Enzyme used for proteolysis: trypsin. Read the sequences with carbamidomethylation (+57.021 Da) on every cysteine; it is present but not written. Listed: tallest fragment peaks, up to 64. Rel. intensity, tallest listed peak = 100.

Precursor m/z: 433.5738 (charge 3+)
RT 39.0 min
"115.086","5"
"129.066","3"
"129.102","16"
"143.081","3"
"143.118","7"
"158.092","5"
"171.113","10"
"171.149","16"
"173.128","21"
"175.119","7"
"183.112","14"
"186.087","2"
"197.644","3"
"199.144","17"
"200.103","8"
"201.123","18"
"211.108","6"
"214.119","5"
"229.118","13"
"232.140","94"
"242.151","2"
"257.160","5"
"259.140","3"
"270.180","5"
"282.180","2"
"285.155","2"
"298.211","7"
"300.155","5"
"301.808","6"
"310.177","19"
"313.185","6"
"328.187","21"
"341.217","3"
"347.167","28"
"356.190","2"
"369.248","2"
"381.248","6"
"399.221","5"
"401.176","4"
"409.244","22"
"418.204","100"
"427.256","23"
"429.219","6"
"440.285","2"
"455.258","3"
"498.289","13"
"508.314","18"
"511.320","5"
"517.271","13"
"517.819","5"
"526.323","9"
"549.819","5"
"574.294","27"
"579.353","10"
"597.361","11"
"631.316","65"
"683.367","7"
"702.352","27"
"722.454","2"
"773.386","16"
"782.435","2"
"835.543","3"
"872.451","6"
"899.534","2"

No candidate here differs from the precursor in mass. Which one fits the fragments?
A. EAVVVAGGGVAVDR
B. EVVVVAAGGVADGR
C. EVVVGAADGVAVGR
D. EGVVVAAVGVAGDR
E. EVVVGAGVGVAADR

B fits best.

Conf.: high, 99%
Ions assigned:
int. AA-CO 115.086
int. AG 129.066
int. AA 143.081
int. VA-CO 143.118
y1-NH3 158.092
int. VA 171.113
int. VV-CO 171.149
y1 175.119
int. AGG 186.087
int. VV 199.144
int. AAG 200.103
a2 201.123
b2-H2O 211.108
int. GGV 214.119
b2 229.118
y2 232.140
int. VAA 242.151
y5 2+ 259.140
int. VVA 270.180
int. AGGV 285.155
int. VVV 298.211
b3-H2O 310.177
b3 328.187
int. VVAA 341.217
y3 347.167
int. VVVA 369.248
y4-NH3 401.176
b4-H2O 409.244
y4 418.204
b4 427.256
b5-H2O 508.314
y5 517.271
b5 526.323
y6 574.294
b6-H2O 579.353
b6 597.361
y7 631.316
y8 702.352
y9 773.386
b9 782.435
y10 872.451